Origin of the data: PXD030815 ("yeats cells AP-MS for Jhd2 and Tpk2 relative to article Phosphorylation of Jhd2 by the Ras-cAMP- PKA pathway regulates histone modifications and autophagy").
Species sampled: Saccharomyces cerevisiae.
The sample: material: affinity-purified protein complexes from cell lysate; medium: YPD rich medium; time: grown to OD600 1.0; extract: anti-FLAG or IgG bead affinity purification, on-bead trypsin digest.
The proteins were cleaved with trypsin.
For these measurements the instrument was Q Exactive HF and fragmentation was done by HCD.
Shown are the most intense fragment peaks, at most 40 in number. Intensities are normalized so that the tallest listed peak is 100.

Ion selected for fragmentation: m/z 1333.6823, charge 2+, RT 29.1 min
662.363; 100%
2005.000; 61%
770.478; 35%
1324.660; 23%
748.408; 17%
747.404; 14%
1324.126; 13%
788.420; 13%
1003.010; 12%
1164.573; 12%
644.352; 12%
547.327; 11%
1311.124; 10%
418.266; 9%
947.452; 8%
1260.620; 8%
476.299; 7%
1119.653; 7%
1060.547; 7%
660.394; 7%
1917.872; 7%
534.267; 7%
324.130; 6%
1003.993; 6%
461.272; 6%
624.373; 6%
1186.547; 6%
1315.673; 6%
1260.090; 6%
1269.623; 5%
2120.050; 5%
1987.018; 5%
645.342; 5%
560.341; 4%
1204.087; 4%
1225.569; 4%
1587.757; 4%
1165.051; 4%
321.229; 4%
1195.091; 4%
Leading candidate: KPIHADPPSFAEQSTSAEILETGIK
Est. probability: 90%
PTMs: none
Cleavages seen: 11 of 24
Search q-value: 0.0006
Protein: ATP synthase subunit beta, mitochondrial (ATP2, P00830)
Position in protein: 148-172
Order not shown by the fragments: P2-I3, P7-E18, T22-G23
Interpreted peaks: 662.363 [b6] | 2005.000 [y19] | 1324.660 [p-H2O 2+] | 1003.010 [y19 2+] | 1164.573 [y22 2+] | 644.352 [b6-H2O] | 547.327 [b5] | 418.266 [y4] | 947.452 [b18 2+] | 1260.620 [b24 2+] | 476.299 [b4] | 1060.547 [b20 2+] | 660.394 [y6] | 534.267 [internal PIHAD] | 324.130 [internal HAD] | 1003.993 [b19 2+] | 1269.623 [y24 2+] | 2120.050 [b20] | 1987.018 [y19-H2O] | 645.342 [b6-NH3] | 1204.087 [b23 2+] | 321.229 [b3-H2O] | 1195.091 [b23-H2O 2+]